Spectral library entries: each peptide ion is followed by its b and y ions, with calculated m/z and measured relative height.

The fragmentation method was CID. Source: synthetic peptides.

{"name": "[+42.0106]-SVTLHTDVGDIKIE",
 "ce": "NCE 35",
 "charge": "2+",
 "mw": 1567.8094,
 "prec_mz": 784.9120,
 "moz": [261.145, 330.166, 389.239, 443.250, 444.737, 476.740, 502.324, 563.791, 580.309, 590.796, 617.350, 620.333, 654.843, 670.856, 674.372, 681.357, 711.385, 720.391, 773.440, 796.384, 888.467, 895.452, 952.473, 989.515, 1067.500, 1126.574, 1180.584, 1239.658, 1308.679, 1340.706],
 "h": [40, 30, 170, 30, 10, 10, 260, 80, 130, 20, 40, 40, 60, 70, 130, 110, 999, 110, 160, 200, 70, 260, 60, 170, 659, 230, 799, 40, 190, 20],
 "ion": ["y2", "b3", "y3", "b4", "y8(2+)", "b9(2+)", "y4", "y10(2+)", "b5", "b11(2+)", "y5", "y11(2+)", "b12(2+)", "y12(2+)", "y6", "b6", "b13(2+)", "y13(2+)", "y7", "b7", "y8", "b8", "b9", "y9", "b10", "y10", "b11", "y11", "b12", "y12"]}

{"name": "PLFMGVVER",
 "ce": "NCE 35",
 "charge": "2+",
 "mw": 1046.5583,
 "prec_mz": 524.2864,
 "moz": [175.119, 211.144, 304.162, 358.213, 403.230, 419.218, 475.760, 489.253, 502.298, 546.274, 559.320, 645.343, 690.360, 744.411, 837.429, 873.454, 950.513],
 "h": [20, 220, 30, 180, 90, 20, 10, 120, 70, 30, 390, 60, 350, 20, 999, 30, 80],
 "ion": ["y1", "b2", "y2", "b3", "y3", "y7(2+)", "y8(2+)", "b4", "y4", "b5", "y5", "b6", "y6", "b7", "y7", "b8", "y8"]}

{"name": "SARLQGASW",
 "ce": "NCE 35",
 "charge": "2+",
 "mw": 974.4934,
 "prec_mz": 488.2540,
 "moz": [159.076, 205.097, 292.129, 315.178, 363.166, 386.209, 409.219, 420.188, 428.262, 444.738, 548.246, 556.320, 613.342, 661.330, 684.379, 771.411, 817.432],
 "h": [55, 486, 846, 83, 42, 69, 28, 208, 97, 14, 69, 486, 69, 69, 999, 874, 55],
 "ion": ["b2", "y1", "y2", "b3", "y3", "b8(2+)", "y7(2+)", "y4", "b4", "y8(2+)", "y5", "b5", "b6", "y6", "b7", "b8", "y7"]}